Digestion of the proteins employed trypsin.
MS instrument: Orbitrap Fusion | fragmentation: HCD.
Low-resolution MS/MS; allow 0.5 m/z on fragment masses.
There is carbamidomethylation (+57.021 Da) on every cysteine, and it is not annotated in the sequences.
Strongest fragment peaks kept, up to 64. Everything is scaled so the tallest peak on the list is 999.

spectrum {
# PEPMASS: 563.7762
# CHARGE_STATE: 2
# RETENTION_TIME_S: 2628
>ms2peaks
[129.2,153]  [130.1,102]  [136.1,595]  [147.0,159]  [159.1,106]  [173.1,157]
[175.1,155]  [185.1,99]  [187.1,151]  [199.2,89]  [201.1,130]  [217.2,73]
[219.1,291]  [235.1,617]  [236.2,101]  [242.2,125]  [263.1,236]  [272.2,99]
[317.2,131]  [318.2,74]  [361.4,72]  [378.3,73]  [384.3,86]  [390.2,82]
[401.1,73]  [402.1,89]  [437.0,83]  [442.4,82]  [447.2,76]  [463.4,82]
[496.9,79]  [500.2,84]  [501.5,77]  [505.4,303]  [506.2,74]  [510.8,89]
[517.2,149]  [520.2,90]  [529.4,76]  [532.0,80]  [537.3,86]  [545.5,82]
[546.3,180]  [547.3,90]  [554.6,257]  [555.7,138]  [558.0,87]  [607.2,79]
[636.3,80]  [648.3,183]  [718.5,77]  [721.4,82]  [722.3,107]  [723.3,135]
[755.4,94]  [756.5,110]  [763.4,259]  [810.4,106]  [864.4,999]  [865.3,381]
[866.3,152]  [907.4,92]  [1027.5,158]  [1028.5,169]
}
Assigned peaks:
129.2: y_1-H2O
136.1: Imm-Y
147.0: y_1
235.1: a_2
242.2: y_2-H2O
263.1: b_2
317.2: y_3
500.2: y_5-NH3
505.4: y_9-H2O(2+)
517.2: y_5
648.3: y_6
763.4: y_7
810.4: b_7
864.4: y_8
865.3: y_8 isotope
1027.5: y_9
Likeliest peptide: VYTDMAEGLK
Confidence: 0.99
Mods: none
Calculated mass: 1125.5376 Da
Precursor mass error: +0.2 ppm
Intensity explained: 48%
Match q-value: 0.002
Precursor neutral mass: 1125.538 Da
Stretches of unproven order: A6-E7, G8-L9